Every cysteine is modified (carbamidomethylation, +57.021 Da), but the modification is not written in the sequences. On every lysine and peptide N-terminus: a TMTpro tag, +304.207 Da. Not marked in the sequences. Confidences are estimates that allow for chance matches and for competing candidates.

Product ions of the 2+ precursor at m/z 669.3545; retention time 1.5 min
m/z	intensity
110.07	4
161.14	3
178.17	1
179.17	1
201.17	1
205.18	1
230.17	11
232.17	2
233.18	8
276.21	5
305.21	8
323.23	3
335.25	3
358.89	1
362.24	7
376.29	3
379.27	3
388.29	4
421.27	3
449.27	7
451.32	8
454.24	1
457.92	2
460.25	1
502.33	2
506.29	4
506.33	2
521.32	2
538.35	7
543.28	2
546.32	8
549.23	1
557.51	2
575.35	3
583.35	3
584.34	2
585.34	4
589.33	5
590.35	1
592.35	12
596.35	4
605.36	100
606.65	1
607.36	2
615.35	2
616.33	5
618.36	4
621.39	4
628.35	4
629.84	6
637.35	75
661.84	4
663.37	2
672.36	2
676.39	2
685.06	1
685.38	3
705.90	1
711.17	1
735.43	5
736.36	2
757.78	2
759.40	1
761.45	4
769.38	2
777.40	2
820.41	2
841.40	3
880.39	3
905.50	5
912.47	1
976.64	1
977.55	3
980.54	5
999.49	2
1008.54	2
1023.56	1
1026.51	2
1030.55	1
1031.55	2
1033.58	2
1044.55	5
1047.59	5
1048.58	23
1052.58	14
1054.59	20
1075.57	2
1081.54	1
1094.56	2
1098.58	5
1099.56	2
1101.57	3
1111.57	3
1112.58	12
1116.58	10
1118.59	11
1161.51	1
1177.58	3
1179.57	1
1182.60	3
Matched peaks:
451.32,y1
538.35,y2
685.38,y3
362.24,b1
449.27,b2
506.29,b3
521.32,y2-NH3
621.39,y3-CH4SO
912.47,y6-CH4SO
589.33,b4-CH4SO
736.36,b5-CH4SO
421.27,a2
637.35,precursor-CH4SO 2+
305.21,cleaved tag
Rank 1: GSGM[Oxidation]M[Oxidation]SK
Confidence in the match: 0.90
Modified residues: oxidation on M4 and oxidation on M5 | Precursor error: -2.4 ppm | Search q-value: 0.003 | From protein: Calretinin (CALB2, P22676) | Location: 54-60 | Taxon: Homo sapiens

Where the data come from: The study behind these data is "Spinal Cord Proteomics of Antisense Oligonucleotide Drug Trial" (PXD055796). The biological material was derived from Homo sapiens. The sample: run type: fraction series; material: spinal cord tissue; extract: high-pH reversed-phase peptide fraction; fraction: 05. For digestion, trypsin was used. Spectra from Orbitrap Astral, fragmentation method HCD.